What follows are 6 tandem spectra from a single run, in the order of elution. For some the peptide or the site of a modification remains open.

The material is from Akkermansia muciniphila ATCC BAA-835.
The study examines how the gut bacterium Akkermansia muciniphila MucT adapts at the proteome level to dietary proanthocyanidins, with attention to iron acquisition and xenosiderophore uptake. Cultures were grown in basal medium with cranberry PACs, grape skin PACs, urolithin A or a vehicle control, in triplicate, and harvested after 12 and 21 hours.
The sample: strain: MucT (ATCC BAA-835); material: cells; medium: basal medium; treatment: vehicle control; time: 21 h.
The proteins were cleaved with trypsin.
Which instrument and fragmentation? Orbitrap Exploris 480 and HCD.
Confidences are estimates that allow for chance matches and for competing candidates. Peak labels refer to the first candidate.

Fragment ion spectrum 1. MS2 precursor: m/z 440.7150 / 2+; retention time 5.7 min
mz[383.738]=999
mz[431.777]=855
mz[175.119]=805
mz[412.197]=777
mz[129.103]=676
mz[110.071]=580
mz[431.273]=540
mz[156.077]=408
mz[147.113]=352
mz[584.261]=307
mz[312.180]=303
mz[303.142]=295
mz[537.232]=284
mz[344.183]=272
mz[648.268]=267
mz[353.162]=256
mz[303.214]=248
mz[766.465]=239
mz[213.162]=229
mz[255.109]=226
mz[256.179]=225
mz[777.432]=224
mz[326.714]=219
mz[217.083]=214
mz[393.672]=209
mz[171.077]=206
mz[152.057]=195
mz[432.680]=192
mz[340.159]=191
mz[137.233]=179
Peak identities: -
Proposed peptide: unknown
Measured neutral mass: 879.415 Da

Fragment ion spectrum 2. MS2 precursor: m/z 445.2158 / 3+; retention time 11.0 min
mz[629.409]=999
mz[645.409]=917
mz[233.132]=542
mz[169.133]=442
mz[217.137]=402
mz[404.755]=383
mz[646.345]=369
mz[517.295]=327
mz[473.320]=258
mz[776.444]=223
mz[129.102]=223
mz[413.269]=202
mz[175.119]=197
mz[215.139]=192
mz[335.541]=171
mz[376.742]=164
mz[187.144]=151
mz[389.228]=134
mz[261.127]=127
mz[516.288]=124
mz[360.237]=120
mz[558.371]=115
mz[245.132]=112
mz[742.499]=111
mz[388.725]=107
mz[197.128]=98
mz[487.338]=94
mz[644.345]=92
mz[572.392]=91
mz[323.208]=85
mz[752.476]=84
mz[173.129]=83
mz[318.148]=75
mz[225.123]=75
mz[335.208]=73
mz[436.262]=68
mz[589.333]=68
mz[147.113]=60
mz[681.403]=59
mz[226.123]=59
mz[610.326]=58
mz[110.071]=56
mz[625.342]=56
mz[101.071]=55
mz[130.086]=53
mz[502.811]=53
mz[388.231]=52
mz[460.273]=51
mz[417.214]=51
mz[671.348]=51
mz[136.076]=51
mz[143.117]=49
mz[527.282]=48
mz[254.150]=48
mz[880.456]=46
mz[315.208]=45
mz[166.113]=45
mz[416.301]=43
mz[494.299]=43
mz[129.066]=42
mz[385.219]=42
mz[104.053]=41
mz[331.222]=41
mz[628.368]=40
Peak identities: {"147.113": "y1 +K", "129.102": "y1-H2O", "130.086": "y1-NH3", "318.148": "b6-NH3^2", "104.053": "imm(M)", "110.071": "imm(H)"}
Proposed peptide: TRDAAHAAFMDK, outside chance
Measured neutral mass: 1332.626 Da

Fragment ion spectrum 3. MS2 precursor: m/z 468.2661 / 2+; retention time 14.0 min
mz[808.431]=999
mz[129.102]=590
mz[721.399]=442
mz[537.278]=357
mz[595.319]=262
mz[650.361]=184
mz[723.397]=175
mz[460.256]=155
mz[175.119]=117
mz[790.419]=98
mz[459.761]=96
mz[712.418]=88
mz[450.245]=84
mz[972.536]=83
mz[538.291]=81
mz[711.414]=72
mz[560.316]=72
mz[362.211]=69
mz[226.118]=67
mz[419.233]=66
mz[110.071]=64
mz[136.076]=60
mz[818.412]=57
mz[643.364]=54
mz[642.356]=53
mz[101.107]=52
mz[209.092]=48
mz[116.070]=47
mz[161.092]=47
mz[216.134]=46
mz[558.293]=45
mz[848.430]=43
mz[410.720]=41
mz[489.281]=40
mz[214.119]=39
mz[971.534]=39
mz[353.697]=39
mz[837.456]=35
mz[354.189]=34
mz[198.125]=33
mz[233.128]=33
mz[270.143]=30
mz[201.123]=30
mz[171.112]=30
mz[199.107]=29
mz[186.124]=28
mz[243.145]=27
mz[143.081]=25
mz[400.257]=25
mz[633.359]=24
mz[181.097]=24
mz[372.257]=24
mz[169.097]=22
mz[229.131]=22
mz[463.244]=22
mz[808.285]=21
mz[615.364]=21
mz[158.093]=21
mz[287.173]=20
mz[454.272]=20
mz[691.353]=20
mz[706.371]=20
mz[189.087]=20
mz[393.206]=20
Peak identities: -
Proposed peptide: no reliable match
Measured neutral mass: 934.518 Da

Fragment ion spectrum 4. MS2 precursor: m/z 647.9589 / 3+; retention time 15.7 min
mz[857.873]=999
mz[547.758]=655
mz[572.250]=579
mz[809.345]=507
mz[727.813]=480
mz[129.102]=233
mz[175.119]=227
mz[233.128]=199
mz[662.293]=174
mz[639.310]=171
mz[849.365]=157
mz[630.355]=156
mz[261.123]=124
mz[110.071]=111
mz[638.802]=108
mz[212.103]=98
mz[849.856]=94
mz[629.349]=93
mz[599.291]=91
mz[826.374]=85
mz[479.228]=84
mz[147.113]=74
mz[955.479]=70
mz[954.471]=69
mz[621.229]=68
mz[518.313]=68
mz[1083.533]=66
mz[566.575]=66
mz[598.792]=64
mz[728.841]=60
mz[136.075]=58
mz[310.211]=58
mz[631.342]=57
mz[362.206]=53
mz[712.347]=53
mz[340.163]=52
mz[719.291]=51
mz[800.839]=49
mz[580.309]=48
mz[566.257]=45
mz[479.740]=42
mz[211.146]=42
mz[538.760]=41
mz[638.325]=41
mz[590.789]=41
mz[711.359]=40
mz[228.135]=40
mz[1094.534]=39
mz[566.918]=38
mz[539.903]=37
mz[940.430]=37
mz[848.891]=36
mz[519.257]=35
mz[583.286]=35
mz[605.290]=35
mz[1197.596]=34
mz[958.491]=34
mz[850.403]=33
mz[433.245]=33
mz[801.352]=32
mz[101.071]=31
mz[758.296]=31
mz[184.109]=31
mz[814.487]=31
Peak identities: -
Proposed peptide: unknown
Measured neutral mass: 1940.855 Da

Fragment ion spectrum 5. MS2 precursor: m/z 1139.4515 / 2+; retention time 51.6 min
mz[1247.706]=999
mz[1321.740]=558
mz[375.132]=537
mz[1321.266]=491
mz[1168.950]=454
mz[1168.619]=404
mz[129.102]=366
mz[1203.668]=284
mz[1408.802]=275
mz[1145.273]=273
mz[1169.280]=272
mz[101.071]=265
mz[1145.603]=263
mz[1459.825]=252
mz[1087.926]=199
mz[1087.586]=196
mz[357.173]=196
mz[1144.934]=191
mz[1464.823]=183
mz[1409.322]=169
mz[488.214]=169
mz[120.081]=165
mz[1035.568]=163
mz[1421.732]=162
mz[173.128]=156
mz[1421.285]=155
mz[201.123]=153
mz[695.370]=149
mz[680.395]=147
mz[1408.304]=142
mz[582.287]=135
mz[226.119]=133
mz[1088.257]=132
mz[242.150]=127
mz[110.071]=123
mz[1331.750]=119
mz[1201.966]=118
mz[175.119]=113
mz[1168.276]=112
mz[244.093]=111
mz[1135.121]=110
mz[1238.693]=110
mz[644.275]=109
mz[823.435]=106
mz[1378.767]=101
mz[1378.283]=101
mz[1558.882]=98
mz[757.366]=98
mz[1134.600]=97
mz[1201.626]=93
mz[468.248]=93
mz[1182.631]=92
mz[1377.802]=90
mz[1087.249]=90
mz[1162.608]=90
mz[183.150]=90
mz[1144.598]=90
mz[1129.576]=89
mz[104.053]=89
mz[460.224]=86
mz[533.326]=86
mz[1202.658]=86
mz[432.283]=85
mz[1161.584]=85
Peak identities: -
Proposed peptide: none found
Measured neutral mass: 2276.888 Da

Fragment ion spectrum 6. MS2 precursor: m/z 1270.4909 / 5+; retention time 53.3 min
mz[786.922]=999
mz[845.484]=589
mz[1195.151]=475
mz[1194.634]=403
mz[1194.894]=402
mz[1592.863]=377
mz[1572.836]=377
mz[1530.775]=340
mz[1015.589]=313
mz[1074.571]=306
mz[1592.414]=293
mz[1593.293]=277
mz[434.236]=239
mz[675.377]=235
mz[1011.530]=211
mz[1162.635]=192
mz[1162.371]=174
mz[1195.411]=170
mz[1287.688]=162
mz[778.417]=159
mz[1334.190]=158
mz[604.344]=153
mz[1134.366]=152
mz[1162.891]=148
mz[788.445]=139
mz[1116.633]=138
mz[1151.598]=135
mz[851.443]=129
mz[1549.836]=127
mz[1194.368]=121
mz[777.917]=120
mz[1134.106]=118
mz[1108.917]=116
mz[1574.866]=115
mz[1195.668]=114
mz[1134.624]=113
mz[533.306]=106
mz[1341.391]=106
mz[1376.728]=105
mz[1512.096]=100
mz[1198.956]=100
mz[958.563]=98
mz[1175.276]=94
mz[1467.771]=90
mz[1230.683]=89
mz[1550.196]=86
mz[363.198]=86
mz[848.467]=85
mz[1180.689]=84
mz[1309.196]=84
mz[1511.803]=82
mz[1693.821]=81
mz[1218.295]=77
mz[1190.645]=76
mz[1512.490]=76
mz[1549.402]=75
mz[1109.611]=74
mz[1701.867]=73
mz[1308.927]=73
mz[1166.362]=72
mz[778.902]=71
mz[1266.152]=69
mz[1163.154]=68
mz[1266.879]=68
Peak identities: -
Proposed peptide: no reliable match
Measured neutral mass: 6347.418 Da